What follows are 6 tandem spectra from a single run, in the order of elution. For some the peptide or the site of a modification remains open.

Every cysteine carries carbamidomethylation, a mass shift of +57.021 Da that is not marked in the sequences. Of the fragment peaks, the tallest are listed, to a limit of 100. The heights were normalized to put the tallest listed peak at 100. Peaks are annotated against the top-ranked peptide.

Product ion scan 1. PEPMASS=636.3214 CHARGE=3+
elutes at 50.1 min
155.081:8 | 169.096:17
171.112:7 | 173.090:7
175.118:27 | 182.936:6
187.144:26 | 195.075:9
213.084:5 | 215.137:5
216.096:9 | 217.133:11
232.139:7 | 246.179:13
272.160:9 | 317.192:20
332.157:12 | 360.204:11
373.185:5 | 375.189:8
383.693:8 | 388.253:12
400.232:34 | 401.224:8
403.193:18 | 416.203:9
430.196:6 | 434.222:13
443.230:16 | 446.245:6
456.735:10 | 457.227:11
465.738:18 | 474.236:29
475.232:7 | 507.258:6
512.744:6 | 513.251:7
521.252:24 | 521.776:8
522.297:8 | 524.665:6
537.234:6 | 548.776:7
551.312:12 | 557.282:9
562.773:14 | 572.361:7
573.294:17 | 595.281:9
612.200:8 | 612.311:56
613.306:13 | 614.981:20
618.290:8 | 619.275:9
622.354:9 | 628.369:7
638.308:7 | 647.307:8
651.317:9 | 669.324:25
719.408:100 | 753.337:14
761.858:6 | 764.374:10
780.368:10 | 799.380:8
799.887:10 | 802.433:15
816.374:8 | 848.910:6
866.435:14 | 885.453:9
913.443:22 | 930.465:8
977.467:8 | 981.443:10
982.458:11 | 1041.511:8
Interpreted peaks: no assignments
Suggested sequence: no peptide assigned

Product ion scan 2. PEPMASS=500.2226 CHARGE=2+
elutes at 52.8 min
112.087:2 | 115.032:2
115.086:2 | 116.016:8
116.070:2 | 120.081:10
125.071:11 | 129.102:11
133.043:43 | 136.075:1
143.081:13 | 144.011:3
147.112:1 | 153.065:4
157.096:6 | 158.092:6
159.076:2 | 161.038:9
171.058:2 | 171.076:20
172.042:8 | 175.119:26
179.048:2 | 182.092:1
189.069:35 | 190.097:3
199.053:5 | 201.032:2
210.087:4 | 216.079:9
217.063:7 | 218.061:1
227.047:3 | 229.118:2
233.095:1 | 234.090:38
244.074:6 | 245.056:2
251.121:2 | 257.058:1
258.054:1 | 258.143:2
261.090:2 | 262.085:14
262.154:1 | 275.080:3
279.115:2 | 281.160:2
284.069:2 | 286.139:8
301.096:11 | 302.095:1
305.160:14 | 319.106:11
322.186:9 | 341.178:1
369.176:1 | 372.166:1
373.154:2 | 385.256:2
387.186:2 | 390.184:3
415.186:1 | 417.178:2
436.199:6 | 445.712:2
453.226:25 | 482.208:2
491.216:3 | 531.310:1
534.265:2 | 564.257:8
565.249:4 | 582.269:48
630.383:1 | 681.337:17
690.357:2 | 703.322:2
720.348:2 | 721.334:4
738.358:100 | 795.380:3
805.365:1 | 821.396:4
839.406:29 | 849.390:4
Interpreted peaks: no assignments
Suggested sequence: none found

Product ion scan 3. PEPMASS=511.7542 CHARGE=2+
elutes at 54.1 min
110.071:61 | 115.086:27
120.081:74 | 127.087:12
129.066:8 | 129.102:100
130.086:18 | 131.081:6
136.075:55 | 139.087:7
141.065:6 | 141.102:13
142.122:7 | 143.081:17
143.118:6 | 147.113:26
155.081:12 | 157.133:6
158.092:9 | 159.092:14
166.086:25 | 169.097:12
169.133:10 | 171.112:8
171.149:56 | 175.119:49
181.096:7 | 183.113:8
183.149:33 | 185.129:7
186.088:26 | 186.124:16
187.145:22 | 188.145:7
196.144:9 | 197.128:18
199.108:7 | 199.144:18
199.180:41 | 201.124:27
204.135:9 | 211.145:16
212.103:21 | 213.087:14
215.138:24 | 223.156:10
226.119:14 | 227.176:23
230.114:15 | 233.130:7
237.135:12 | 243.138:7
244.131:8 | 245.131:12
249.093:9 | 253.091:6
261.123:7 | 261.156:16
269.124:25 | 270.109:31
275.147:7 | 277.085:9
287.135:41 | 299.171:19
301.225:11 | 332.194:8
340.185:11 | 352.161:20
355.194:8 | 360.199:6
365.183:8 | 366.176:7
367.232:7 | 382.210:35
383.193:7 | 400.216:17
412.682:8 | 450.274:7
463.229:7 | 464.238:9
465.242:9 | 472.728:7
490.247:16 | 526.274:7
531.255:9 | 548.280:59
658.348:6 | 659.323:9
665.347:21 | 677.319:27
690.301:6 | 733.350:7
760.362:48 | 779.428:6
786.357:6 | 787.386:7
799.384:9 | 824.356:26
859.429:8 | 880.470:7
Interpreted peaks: no assignments
Suggested sequence: not identified

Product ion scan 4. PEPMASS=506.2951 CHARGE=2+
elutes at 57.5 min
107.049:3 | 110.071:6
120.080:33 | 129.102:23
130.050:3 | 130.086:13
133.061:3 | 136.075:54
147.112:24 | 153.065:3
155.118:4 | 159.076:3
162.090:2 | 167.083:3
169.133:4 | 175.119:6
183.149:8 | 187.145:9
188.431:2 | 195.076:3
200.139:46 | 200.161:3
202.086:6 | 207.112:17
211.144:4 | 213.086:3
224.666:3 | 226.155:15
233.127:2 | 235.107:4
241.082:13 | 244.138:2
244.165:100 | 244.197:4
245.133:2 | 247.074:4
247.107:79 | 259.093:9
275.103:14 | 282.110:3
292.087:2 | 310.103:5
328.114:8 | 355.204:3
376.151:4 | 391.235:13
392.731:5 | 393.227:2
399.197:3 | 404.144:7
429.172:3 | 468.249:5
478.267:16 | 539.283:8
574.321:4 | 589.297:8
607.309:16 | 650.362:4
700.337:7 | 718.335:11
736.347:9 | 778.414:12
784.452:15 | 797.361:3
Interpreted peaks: no assignments
Suggested sequence: unassigned

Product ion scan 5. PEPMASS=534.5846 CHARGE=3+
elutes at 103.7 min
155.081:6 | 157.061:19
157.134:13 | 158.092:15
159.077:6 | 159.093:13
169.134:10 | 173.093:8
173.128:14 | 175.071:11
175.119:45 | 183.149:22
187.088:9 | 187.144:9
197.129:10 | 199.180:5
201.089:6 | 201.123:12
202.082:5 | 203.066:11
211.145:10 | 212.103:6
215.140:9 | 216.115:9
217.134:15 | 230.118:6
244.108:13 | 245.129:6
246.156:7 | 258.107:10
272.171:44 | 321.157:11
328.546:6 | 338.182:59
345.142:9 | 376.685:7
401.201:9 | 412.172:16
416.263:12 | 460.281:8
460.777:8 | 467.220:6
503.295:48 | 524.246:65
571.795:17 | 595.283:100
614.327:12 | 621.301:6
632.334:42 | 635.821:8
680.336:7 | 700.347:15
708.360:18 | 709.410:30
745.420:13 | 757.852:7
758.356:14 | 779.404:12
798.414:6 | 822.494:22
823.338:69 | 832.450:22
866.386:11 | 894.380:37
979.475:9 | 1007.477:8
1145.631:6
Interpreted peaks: 158.092 [y1-NH3] | 175.119 [y1] | 412.172 [b7^2] | 595.283 [y5] | 779.404 [y7] | 823.338 [b7]
Suggested sequence: [+42.0106]-MSAYDRGLAFSEGR
P(correct): 0.30
Alternative assignments: something else, 0.70

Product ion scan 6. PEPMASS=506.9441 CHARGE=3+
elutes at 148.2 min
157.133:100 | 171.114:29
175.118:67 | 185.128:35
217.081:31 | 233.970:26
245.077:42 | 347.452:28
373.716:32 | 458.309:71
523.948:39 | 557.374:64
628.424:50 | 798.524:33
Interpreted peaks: 157.133 [internal IA-CO] | 171.114 [internal GI] | 175.118 [y1] | 185.128 [internal IA] | 217.081 [a2] | 245.077 [b2] | 458.309 [y4] | 557.374 [y5] | 628.424 [y6] | 798.524 [y8]
Suggested sequence: DEFSLEGIAVGLIR
P(correct): 0.90
Mods: none | Matched intensity: 81% | Bond coverage: 6 of 13 | Residues whose order the peaks leave open: D1-E2, F3-E6, G7-I8, G11-I13

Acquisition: The biological material was derived from Cupriavidus metallidurans CH34. The protein sample was treated with trypsin for digestion. Acquired on Orbitrap Exploris 480 with HCD.